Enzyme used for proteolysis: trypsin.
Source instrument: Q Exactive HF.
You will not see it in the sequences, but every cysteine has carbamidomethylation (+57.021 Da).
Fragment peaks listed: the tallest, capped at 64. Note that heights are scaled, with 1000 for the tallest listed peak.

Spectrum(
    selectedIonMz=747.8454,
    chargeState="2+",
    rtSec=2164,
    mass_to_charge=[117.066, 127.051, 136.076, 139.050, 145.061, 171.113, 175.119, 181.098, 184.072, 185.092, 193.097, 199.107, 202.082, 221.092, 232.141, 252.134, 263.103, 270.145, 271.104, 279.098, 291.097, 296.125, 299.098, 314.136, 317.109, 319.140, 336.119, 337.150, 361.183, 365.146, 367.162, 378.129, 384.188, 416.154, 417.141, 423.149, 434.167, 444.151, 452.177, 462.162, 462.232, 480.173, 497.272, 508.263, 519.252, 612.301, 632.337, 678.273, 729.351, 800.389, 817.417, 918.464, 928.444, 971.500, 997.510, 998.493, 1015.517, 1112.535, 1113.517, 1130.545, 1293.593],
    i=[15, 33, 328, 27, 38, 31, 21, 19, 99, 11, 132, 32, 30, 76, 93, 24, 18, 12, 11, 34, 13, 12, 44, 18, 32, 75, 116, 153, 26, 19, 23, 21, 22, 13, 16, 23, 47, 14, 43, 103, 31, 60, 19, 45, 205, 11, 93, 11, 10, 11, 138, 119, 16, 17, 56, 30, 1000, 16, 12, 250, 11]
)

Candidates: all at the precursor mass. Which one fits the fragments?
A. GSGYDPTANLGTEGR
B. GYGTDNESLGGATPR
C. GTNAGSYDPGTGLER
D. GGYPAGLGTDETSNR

Answer: A
Matched b and y fragment ions: 16 for A, 2 for B, 2 for C and 1 for D.

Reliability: 99%
Peak labels: y10 = 1015.517, immonium Y = 136.076, y11 = 1130.545, y5 = 519.252, a4 = 337.150, y8 = 817.417, int(GY-CO) = 193.097, y9 = 918.464, int(GYD) = 336.119, b5-H2O = 462.162, b3-H2O = 184.072, y2 = 232.141, y6 = 632.337, int(GY) = 221.092, b5 = 480.173, y10-H2O = 997.510, y10++ = 508.263, a5 = 452.177, b2 = 145.061, int(YD) = 279.098, b2-H2O = 127.051, int(PT) = 199.107, int(LG) = 171.113, y4 = 462.232, y10-NH3 = 998.493, b3 = 202.082, y3 = 361.183, int(PTA-H2O) = 252.134, int(SGYD) = 423.149, int(PTAN) = 384.188, y1 = 175.119, int(PT-H2O) = 181.098, b4 = 365.146, int(PTANL) = 497.272, int(DPT) = 314.136, y11-H2O = 1112.535, a2 = 117.066, y11-NH3 = 1113.517, int(DPT-H2O) = 296.125, int(PTA) = 270.145, b7 = 678.273, y8-NH3 = 800.389, y7-NH3 = 729.351